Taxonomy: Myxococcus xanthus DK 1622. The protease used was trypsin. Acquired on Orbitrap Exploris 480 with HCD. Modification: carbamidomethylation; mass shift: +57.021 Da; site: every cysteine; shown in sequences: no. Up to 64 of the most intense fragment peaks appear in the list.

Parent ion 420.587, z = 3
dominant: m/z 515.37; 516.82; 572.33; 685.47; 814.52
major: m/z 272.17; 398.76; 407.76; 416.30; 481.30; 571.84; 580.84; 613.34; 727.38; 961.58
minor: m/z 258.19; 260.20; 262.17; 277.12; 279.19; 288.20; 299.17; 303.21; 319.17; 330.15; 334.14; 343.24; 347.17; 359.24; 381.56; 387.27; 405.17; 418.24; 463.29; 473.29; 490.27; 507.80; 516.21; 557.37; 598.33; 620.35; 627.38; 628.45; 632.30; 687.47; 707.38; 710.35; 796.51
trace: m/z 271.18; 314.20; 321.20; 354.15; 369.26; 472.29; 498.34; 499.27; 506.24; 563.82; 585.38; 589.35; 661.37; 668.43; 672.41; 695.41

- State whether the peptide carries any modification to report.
  No.

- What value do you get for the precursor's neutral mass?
  1258.739 Da = 3 × (m/z − 1.00728).

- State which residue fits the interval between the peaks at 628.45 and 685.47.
  Here the gap is 57.02, a match for glycine (G) with its residue mass of 57.02.

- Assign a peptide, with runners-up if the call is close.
  * VQAFEGIVIRK (high)

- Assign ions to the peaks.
  303.21 → y2
416.30 → y3
515.37 → y4
258.19 → y4++
628.45 → y5
685.47 → y6
343.24 → y6++
814.52 → y7
407.76 → y7++
961.58 → y8
481.30 → y8++
321.20 → y8+++
516.82 → y9++
580.84 → y10++
299.17 → b3
632.30 → b6
498.34 → y4-NH3
796.51 → y7-H2O
398.76 → y7-H2O++
472.29 → y8-H2O++
571.84 → y10-H2O++
572.33 → y10-NH3++
727.38 → b7-H2O
271.18 → a3
277.12 → internal FE
334.14 → internal FEG
347.17 → internal QAF
369.26 → internal VIR